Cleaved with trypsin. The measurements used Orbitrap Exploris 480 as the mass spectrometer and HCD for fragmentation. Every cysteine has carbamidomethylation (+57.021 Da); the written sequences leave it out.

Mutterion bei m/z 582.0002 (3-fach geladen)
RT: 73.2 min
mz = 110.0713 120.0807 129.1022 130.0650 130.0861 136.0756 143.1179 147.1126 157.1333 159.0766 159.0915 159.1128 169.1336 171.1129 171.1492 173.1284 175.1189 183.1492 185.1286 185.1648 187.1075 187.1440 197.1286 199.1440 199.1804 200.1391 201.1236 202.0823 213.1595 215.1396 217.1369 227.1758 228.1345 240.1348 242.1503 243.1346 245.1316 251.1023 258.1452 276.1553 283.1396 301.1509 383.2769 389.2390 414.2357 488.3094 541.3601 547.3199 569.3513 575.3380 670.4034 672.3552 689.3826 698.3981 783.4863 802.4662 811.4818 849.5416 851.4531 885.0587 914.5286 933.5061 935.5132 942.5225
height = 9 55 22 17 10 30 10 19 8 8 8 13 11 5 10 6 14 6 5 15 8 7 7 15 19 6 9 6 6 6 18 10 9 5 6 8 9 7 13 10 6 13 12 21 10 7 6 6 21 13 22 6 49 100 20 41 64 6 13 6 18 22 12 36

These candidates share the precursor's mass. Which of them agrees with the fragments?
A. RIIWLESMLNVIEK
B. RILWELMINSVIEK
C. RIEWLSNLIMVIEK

The answer is B.

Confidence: near certain
Peak assignments:
* 129.1022 = y1-H2O
* 130.0861 = y1-NH3
* 147.1126 = y1
* 159.0915 = W immonium
* 159.1128 = int. SV-CO
* 185.1648 = int. VI-CO
* 187.1075 = int. SV
* 199.1804 = int. IL-CO
* 200.1391 = int. IN-CO
* 202.0823 = int. NS
* 213.1595 = int. VI
* 215.1396 = int. EL-CO
* 217.1369 = int. LM-CO
* 227.1758 = int. IL
* 228.1345 = int. IN
* 243.1346 = int. EL
* 245.1316 = int. LM
* 258.1452 = y2-H2O
* 276.1553 = y2
* 283.1396 = int. NSV-H2O
* 301.1509 = int. NSV
* 383.2769 = b3
* 389.2390 = y3
* 414.2357 = int. INSV
* 488.3094 = y4
* 541.3601 = a4
* 569.3513 = b4
* 575.3380 = y5
* 670.4034 = a5
* 672.3552 = y6-NH3
* 689.3826 = y6
* 698.3981 = b5
* 783.4863 = a6
* 802.4662 = y7
* 811.4818 = b6
* 914.5286 = a7
* 933.5061 = y8
* 942.5225 = b7